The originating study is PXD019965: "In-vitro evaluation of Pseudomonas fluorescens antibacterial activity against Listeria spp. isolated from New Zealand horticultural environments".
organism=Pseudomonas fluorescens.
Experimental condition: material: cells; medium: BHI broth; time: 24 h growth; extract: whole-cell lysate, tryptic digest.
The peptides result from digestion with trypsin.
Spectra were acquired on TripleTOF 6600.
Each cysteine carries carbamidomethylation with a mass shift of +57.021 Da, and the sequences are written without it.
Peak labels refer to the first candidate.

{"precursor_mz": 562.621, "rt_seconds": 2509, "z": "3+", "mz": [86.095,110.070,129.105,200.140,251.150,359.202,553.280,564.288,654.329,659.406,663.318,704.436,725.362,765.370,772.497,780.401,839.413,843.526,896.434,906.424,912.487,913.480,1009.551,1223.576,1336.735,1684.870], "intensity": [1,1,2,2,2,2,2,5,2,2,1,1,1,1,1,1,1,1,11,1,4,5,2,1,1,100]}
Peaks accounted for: imm. L/I at 86.095 | imm. H at 110.070 | b2+ at 251.150 | y5+ at 663.318 | y7+ at 906.424 | y10+ at 1223.576
Peptide candidates:
- HILVSTEDKCNELK, 75%
- HILVSSEEKCNELK, 10%
Another sequence also explains some of the peaks.